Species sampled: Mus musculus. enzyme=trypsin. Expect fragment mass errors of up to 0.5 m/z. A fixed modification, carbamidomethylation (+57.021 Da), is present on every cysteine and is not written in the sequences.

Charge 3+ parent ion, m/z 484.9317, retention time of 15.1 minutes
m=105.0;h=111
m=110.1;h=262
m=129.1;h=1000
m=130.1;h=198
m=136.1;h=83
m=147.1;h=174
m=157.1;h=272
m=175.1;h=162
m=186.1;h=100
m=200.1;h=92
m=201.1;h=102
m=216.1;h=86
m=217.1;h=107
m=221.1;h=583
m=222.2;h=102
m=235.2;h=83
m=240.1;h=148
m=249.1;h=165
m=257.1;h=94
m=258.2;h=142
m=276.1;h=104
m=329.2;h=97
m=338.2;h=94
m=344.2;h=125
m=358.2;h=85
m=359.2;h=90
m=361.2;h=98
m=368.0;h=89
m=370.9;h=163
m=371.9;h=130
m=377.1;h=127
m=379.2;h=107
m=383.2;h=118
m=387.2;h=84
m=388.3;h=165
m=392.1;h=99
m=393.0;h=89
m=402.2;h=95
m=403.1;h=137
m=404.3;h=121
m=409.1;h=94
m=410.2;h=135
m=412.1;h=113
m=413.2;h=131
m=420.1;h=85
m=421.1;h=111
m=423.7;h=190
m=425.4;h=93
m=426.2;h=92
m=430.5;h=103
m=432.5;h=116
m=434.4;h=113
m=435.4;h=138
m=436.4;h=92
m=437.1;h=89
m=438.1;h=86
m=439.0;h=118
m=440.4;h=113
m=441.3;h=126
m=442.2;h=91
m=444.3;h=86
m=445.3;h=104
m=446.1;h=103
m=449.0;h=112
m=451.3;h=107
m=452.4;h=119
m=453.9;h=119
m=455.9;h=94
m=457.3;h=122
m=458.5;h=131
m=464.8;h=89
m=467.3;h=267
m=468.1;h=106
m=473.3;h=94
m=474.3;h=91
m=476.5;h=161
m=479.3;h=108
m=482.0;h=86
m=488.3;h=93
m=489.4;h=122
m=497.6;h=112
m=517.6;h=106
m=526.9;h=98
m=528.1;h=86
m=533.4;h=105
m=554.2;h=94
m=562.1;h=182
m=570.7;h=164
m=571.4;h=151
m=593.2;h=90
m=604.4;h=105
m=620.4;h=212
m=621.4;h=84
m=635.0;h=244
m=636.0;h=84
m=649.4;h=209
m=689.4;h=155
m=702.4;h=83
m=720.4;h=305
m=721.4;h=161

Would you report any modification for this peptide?
No, nothing to report.

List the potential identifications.
ALKAQAEHAEKEK [confident]

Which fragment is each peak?
129.1	y1-H2O
110.1	Imm-H
635.0	y11++
147.1	y1
604.4	y5
533.4	y4
276.1	y2
425.4	b8++

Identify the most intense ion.
That's y1-H2O at m/z 129.1, in other words the last residue (K), charge 1+ after loss of water.

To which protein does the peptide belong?
Bromodomain-containing protein 4 (Brd4, Q9ESU6), residues 1276 to 1288.

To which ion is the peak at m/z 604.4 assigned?
m/z: 604.4 | Ion: y5 | Description: the last 5 residues (AEKEK), charge 1+

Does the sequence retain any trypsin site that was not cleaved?
Missed cleavage count: 2; located after K3 and K11.